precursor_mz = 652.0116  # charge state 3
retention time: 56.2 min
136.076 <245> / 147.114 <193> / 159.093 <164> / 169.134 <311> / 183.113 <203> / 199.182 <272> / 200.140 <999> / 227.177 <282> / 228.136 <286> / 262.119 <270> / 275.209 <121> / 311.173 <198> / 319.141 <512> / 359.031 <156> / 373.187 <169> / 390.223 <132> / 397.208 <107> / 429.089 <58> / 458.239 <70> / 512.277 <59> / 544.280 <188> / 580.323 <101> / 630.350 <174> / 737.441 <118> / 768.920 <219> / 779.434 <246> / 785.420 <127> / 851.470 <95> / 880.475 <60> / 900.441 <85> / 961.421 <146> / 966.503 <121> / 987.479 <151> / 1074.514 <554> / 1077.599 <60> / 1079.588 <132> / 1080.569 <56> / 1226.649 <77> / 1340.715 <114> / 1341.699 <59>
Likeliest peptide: FNGVPVNFLDNPHIDKK (99%)
Modifications: none
Monoisotopic mass: 1953.0108 Da
Error: +1.1 ppm
Matched intensity: 29%
Cleavages seen: 11 of 16
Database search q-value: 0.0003
From protein: RNA-binding protein, putative (PF3D7_1330800, Q8IE18)
Protein positions: 417-433
Species: Plasmodium falciparum
Order not fixed by the main ion series: F1-N2, P5-V6, P12-D15
Annotation:
y1+	147.11
y2+	275.21
y6+	737.44
y7+	851.47
y8+	966.50
y9+	1079.59
y10+	1226.65
y11+	1340.72
y13++	768.92
b2+	262.12
b3+	319.14
internal PVN	311.17
internal PVNF	458.24
Another precursor seems to contribute: NLSSDLQFYSK [z=2] - b2+ 228.14, y3+ 397.21, y4+ 544.28, y6+ 785.42, y8+ 987.48, y9+ 1074.51

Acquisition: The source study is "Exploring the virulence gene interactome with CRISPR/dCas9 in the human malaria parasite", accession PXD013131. The sample is from Plasmodium falciparum 3D7. Formaldehyde cross-linked ring-stage parasites, nuclear chromatin sonicated, anti-HA immunoprecipitation of dCas9-3HA, on-bead trypsin/LysC digestion, C18 StageTip desalting; nanoLC-MS/MS data-dependent label-free on Q Exactive HF-X. Sample conditions: strain: 3D7. Digestion: trypsin. Peptides were fragmented with HCD and the spectra were recorded on Q Exactive HF-X.